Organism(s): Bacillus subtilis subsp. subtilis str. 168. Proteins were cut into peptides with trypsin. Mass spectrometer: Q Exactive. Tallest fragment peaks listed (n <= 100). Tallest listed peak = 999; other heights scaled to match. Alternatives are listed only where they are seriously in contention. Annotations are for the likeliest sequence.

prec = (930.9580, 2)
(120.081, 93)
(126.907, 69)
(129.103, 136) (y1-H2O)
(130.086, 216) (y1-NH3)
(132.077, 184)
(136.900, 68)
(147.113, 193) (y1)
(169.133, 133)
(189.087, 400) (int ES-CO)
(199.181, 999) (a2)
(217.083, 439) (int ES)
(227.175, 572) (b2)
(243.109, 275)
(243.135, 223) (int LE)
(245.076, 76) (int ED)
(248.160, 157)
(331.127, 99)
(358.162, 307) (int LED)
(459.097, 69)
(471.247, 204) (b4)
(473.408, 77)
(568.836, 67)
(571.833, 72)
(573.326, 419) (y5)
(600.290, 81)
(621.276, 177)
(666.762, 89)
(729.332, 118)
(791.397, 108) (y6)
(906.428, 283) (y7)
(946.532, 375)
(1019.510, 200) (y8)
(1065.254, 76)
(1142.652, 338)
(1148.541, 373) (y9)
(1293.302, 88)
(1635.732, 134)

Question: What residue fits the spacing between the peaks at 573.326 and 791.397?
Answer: Measured gap 218.071 versus residue mass 218.069: a match to tryptophan (W) with dioxidation.

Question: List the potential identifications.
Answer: LLEDLEELDW[+31.9898]PESIK (high, 90%)

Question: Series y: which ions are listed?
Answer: y1, y5, y6, y7, y8 and y9.

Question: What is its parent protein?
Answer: Leucine--tRNA ligase (leuS, P36430), residues 201 to 215.

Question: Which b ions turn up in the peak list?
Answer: b2 and b4.